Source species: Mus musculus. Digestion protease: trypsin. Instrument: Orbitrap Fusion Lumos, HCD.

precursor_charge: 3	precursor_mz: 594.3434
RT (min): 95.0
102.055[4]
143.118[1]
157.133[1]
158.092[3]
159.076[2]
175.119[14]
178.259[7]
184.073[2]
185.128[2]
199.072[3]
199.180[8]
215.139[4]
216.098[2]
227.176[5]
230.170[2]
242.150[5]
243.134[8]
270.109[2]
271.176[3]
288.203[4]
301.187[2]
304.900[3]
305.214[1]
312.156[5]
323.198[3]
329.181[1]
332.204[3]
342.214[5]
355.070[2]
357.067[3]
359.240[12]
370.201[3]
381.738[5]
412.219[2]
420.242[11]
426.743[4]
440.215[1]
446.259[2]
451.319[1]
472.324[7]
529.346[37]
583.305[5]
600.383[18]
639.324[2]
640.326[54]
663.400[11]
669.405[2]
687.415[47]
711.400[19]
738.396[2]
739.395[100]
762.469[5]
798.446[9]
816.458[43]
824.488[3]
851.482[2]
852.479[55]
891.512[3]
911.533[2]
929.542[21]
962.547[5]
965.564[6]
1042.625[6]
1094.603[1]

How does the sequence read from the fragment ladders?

In neutral form, the 3+ precursor at m/z 594.3434 has a mass of 1780.008 Da.

Stepping through the y ions from the C-terminus, beginning from water plus a proton (19.018):
y1 175.119: +156.101 = R
y2 288.203: +113.084 = L/I
y3 359.240: +71.037 = A
y4 472.324: +113.084 = L/I
y5 529.346: +57.022 = G
y6 600.383: +71.037 = A
y7 687.415: +87.032 = S
y8 816.458: +129.043 = E
y9 929.542: +113.084 = L/I
y10 1042.625: +113.083 = L/I
End of the y ladder to MH+: 738.39 = an unread stretch

b series, N-terminal end first, starting from the mass of a proton (1.007):
b1 420.242: +419.235 = D with the terminal +304.21
b2 583.305: +163.063 = Y
b3 640.326: +57.021 = G
b4 739.395: +99.069 = V
b5 852.479: +113.084 = L/I
b6 965.564: +113.085 = L/I
b7 1094.603: +129.039 = E

The spectrum is assigned to (tmtpro)-DYGVLLESAGIALR, calculated mass 1780.006 Da. The masses do not tell L from I, so that choice is not read from the ladders.

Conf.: 99%
Annotated peaks: 102.06 imm(E) | 157.13 int(IA-CO) | 158.09 y(1)-NH3 | 159.08 int(SA) | 175.12 y(1) | 185.13 int(IA) | 199.18 int(LL-CO) | 215.14 int(LE-CO) | 216.10 int(SAG) | 227.18 int(LL) | 242.15 int(AGI) | 243.13 int(LE) | 271.18 y(2)-NH3 | 288.20 y(2) | 305.21 intact tag | 329.18 int(SAGI) | 342.21 y(3)-NH3 | 359.24 y(3) | 420.24 b(1) | 472.32 y(4) | 529.35 y(5) | 583.31 b(2) | 600.38 y(6) | 640.33 b(3) | 669.41 y(7)-H2O | 687.42 y(7) | 711.40 a(4) | 739.40 b(4) | 798.45 y(8)-H2O | 816.46 y(8) | 824.49 a(5) | 852.48 b(5) | 911.53 y(9)-H2O | 929.54 y(9) | 965.56 b(6) | 1042.63 y(10) | 1094.60 b(7)